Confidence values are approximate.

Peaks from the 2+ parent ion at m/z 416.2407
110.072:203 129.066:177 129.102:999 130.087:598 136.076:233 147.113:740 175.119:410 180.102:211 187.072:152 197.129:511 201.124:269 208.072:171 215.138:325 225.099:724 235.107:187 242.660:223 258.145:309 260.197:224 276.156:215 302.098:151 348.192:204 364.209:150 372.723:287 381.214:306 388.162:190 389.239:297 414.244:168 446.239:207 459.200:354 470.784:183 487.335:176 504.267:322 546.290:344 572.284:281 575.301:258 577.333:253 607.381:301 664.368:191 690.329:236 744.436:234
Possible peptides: {"SHYALLK": "99%"}
Modified residues: none | Molecular formula: C39H62N10O10 | Theoretical neutral mass: 830.4650 Da | Bond coverage: 6 of 6 | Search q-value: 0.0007 | Protein: Alkyl hydroperoxide reductase AhpD (ahpD, A0AAW9CYW3) | Protein positions: 137-143 | Protein's organism: Burkholderia thailandensis | Precursor neutral mass: 830.467 Da | Residues whose order the peaks leave open: none
Labelled peaks: y1-H2O 129.102, y1 147.113, b2 225.099, y1-NH3 130.087, b4 459.200, y5 607.381, y6++ 372.723, b5 572.284, y6 744.436, imm(Y) 136.076, y2 260.197, internal YAL 348.192, imm(H) 110.072, b3 388.162, y6-NH3++ 364.209

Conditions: Species in the dataset: Homo sapiens and Burkholderia thailandensis. The sample: extract: total lysate (input); fraction: gel band 9. Digested with trypsin. The mass spectrometer was Q Exactive.